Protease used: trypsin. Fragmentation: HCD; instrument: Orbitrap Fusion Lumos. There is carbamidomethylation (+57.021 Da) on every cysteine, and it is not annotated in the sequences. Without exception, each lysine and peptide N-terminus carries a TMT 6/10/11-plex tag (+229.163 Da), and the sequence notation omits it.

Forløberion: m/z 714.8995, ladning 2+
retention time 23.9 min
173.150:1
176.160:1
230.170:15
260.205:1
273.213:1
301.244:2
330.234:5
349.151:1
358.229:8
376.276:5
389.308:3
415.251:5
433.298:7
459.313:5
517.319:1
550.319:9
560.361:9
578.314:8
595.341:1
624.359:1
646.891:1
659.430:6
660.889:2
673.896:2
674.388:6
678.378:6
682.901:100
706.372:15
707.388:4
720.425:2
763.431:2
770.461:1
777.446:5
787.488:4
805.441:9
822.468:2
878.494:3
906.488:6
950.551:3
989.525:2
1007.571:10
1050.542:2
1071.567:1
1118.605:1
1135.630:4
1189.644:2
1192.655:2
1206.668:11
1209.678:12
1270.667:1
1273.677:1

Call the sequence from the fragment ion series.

The precursor ion (m/z 714.8995, charge 2+) has a neutral mass of 1427.784 Da.

Starting from water plus a proton (19.018), the y series reads from the C-terminus:
y1 376.276: +357.258 = K(+229.16)
y3 624.359: +248.083 = a gap that fits M(+15.99) + T (order open)
y? 1071.567: +447.208 = a gap that this step does not resolve
Interval from the last y ion to the full peptide (MH+): 357.22 = Q with the terminal +229.16

Start at 1.007 (a proton) and follow the b series from the N-terminus:
b1 358.229: +357.222 = Q with the terminal +229.16
b2 415.251: +57.022 = G
b3 578.314: +163.063 = Y
b4 706.372: +128.058 = Q
b5 805.441: +99.069 = V
b6 906.488: +101.047 = T
End of the b ladder to MH+ - H2O: 504.29 = a gap that fits K(+229.16) + M(+15.99) (order open)

Across the two ladders, b 906.488 to the complement of y 376.276: 147.03 = M(+15.99)

This spectrum was matched to QGYQVTM(ox)K, which has a computed mass of 1427.785 Da.

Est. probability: 99%
Peak identities: cleaved tag at 230.170 | a1+ at 330.234 | GYQ internal at 349.151 | b1+ at 358.229 | y1+ at 376.276 | b2+ at 415.251 | y2-CH4SO+ at 459.313 | a3+ at 550.319 | y3-CH4SO+ at 560.361 | b3+ at 578.314 | y3+ at 624.359 | y4-CH4SO+ at 659.430 | a4+ at 678.378 | parent-CH4SO++ at 682.901 | b4+ at 706.372 | a5+ at 777.446 | y5-CH4SO+ at 787.488 | b5+ at 805.441 | a6+ at 878.494 | b6+ at 906.488 | y6-CH4SO+ at 950.551 | b7-CH4SO+ at 989.525 | y7-CH4SO+ at 1007.571 | y7+ at 1071.567